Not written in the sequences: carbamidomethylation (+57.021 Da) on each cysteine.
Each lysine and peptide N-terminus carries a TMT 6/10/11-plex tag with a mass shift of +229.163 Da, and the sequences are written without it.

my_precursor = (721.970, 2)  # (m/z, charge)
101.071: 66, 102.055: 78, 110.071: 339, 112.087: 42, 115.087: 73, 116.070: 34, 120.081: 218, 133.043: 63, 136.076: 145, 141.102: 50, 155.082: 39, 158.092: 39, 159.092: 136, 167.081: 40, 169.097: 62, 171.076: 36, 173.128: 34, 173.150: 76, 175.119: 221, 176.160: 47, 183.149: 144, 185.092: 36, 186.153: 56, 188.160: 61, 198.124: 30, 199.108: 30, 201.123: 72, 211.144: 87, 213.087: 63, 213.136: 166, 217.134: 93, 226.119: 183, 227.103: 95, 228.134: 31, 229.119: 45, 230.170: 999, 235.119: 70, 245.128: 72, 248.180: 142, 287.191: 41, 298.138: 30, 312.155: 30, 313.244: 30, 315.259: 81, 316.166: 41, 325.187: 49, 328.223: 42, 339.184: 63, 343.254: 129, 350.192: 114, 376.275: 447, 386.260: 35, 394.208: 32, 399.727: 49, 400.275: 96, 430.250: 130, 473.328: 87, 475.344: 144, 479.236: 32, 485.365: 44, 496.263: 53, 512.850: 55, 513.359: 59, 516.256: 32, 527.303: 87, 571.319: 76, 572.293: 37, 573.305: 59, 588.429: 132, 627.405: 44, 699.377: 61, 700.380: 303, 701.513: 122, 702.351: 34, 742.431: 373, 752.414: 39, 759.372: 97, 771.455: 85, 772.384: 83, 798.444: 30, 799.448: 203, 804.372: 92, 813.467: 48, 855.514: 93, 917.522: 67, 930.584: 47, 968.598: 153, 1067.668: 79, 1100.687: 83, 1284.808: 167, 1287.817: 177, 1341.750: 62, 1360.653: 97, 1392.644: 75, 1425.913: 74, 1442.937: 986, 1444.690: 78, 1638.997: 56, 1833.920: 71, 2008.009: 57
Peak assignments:
ion	m/z
tag ion	230.170
a1	315.259
b1	343.254
y1	376.275
b2	400.275
y2	475.344
a3	485.365
b3	513.359
y3	588.429
b4	627.405
y4	701.513
b5	742.431
b6	855.514
y6	930.584
b7	968.598
b8	1067.668
y8	1100.687
precursor	1442.937
Call: LGLNDILVK (confident, 99%)
Molecular formula: C61[13C]8H121N13[15N]2O17 | Monoisotopic mass: 1441.9274 Da | Cleavages seen: 8 of 8 | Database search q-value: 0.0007 | Protein match: Stonin-2 (STON2, Q8WXE9) | Species: Homo sapiens | Residues whose order the peaks leave open: none

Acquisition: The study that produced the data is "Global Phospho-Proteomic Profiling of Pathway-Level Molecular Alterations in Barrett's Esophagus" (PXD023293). This one is from Homo sapiens. Sample details: material: esophageal biopsy; multiplexed: Barrett's esophagus, paired adjacent normal and non-Barrett's control biopsies. Digestion: trypsin. Source instrument: Q Exactive HF-X. Fragment peaks have been charge-reduced to 1+ wherever their charge could be determined.